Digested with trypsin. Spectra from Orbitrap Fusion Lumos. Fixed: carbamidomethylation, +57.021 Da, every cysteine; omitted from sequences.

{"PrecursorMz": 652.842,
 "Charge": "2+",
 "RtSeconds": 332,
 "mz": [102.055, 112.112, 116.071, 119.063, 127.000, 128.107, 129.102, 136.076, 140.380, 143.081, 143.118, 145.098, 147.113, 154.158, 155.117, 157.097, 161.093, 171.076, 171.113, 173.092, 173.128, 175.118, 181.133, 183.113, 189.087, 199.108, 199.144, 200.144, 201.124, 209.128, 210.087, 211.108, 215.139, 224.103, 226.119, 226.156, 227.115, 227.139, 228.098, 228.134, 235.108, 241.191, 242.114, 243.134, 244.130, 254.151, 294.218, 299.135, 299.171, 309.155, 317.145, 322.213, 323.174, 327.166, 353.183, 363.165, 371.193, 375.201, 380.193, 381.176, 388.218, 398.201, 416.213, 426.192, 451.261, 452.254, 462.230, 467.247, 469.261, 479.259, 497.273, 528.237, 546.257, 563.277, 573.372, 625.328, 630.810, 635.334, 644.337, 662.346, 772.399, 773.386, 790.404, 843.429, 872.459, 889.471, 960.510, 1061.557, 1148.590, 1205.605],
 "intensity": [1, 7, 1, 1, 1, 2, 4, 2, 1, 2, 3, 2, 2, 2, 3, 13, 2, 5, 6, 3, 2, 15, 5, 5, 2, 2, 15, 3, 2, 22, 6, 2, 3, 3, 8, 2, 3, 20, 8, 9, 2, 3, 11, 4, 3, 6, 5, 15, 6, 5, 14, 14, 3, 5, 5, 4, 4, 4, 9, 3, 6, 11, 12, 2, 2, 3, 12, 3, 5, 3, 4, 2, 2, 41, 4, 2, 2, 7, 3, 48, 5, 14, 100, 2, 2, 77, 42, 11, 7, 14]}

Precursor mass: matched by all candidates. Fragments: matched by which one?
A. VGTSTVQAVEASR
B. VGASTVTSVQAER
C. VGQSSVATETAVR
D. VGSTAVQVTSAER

D: VGSTAVQVTSAER. How many b and y ions does each candidate match? 6 for A, 9 for B, 5 for C and 14 for D.

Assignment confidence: 99%
What each peak is:
y7	790.404
y8	889.471
y6	662.346
y9	960.510
y5	563.277
y1	175.118
y12	1205.605
internal-GSTA	317.145
b2	157.097
b5	416.213
y4	462.230
b5-18	398.201
y10	1061.557
internal-VQ	228.134
b3-18	226.119
y11	1148.590
internal-AV	171.113
a5	388.218
internal-AVQ	299.171
internal-ST-18	171.076
y7-18	772.399
internal-VT-18	183.113
b4-18	327.166
a2	129.102
b6-18	497.273
y3	375.201
b3	244.130
internal-TA	173.092
internal-AV-28	143.118
b7-18	625.328
internal-ST	189.087
internal-VT-28	173.128
internal-TA-28	145.098
internal-ST-28	161.093
internal-VT	201.124
Imm-E	102.055